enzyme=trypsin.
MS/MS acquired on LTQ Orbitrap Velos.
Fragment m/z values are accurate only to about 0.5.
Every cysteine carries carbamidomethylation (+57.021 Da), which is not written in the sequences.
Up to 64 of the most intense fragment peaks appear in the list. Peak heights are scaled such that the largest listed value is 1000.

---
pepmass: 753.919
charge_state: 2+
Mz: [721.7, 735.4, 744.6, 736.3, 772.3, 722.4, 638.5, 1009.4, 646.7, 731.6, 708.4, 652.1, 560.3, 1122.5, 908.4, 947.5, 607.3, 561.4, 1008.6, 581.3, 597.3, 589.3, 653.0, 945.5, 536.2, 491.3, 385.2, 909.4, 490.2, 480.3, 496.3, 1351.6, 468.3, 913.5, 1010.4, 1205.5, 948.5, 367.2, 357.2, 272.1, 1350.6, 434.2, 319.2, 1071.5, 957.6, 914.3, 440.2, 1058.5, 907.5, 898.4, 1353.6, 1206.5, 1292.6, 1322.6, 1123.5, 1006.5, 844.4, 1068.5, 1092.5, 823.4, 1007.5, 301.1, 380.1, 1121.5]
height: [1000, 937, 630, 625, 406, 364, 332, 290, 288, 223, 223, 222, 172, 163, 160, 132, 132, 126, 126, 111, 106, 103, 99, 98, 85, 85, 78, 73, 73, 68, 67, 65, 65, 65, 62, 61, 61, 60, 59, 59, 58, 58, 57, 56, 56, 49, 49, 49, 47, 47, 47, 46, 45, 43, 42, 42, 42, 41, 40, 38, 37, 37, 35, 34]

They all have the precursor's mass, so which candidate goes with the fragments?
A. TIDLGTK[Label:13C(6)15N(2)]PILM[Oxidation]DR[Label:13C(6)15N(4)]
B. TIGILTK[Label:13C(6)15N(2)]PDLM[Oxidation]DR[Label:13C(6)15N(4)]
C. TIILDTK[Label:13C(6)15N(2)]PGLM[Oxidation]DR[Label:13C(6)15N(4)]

B: TIGILTK[Label:13C(6)15N(2)]PDLM[Oxidation]DR[Label:13C(6)15N(4)]. The b and y ion matches total 8 for A, 13 for B and 6 for C.

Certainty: high
Peak identities:
- 560.3: y(4)
- 772.3: y(6)
- 908.4: y(7)
- 1009.4: y(8)
- 1122.5: y(9)
- 1292.6: y(11)
- 646.7: y(11) 2+
- 272.1: b(3)
- 385.2: b(4)
- 735.4: b(7)
- 947.5: b(9)
- 1322.6: b(12)
- 367.2: b(4)-H2O
- 480.3: b(5)-H2O
- 581.3: b(6)-H2O
- 357.2: a(4)
- 744.6: precursor-H2O 2+
- 909.4: y(7) iso1
- 948.5: b(9) iso1
- 1010.4: y(8) iso1
- 1123.5: y(9) iso1